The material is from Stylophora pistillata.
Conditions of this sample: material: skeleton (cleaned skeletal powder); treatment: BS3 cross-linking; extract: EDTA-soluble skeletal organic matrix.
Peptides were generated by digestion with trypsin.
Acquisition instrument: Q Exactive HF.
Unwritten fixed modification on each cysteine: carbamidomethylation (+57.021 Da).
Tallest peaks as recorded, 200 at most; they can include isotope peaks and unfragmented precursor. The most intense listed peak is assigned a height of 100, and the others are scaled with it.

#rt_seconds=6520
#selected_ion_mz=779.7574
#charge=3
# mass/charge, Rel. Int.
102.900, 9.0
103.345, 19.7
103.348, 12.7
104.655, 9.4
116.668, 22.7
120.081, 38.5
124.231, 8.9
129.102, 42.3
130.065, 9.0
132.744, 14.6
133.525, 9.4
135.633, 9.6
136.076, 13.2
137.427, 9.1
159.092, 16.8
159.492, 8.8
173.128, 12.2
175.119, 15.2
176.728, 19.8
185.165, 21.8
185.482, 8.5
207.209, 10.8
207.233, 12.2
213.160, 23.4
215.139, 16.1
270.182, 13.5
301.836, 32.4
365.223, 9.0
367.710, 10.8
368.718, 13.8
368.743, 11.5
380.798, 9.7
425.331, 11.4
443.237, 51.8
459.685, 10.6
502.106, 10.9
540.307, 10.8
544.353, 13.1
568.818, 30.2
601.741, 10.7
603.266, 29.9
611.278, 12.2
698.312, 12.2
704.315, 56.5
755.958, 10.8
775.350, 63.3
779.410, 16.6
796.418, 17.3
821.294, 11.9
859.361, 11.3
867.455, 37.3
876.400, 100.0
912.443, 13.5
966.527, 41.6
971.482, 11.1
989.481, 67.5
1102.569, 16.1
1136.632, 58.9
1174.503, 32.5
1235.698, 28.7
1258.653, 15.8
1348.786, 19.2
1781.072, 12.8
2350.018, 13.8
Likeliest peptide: AVDKPDGLAVLGVLLTATCPGNR, tentative, 50%; alternatively AVDKPDGLAVLGVLITATCPGNR, tentative, 50%
Neutral mass: 2336.250 Da
Explained peaks (first sequence): 175.119 y1; 185.165 VL-CO internal; 213.160 VL internal; 215.139 LT internal; 270.182 VLG internal; 443.237 y4; 540.307 b11++; 568.818 b12++; 603.266 y5; 704.315 y6; 775.350 y7; 796.418 b8; 867.455 b9; 876.400 y8; 966.527 b10; 989.481 y9; 1102.569 y10; 1136.632 b12; 1235.698 b13; 1258.653 y12; 1348.786 b14